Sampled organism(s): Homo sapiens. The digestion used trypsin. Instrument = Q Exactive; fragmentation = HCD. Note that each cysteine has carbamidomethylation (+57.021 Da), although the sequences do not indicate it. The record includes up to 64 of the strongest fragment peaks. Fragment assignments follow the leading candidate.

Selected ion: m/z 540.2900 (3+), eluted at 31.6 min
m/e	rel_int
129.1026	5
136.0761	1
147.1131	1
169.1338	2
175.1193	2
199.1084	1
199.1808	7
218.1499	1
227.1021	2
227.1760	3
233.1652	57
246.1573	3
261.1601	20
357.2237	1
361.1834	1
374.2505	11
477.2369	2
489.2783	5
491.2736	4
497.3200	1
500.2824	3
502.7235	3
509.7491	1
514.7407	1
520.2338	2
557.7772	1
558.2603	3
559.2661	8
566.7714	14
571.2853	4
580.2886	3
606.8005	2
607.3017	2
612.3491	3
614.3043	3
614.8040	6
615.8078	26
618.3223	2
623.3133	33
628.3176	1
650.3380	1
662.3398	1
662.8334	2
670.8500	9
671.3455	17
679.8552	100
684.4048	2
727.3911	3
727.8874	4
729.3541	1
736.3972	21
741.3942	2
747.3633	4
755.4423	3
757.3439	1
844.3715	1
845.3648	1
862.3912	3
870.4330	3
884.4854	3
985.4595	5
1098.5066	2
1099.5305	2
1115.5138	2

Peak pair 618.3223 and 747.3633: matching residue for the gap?
The peaks are 129.0410 apart, matching glutamate (E) with residue mass 129.0426.

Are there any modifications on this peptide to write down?
Yes, the peptide carries deamidation on N7 and deamidation on N10.

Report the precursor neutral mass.
1617.848 Da, where the mass equals 3 times (m/z − 1.00728).

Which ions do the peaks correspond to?
129.10 [y1-H2O], 147.11 [y1], 199.18 [int(LL-CO)], 218.15 [y2], 227.18 [int(LL)], 233.17 [a2], 261.16 [b2], 357.22 [y3-NH3], 489.28 [y4], 497.32 [int(LINR)], 509.75 [y8++], 558.26 [y9-NH3++], 566.77 [y9++], 614.30 [b10-H2O++], 618.32 [y5], 623.31 [b10++], 670.85 [y11-H2O++], 671.35 [y11-NH3++], 679.86 [y11++], 727.39 [y12-H2O++], 727.89 [y12-H2O++ isotope], 729.35 [y6-H2O], 736.40 [y12++], 747.36 [y6], 845.36 [y7-NH3], 862.39 [y7], 1115.51 [y9-NH3]

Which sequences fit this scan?
* FLLINRN(deam)EEN(deam)RAK	99%

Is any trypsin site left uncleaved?
2 left uncut: after R6 and R11.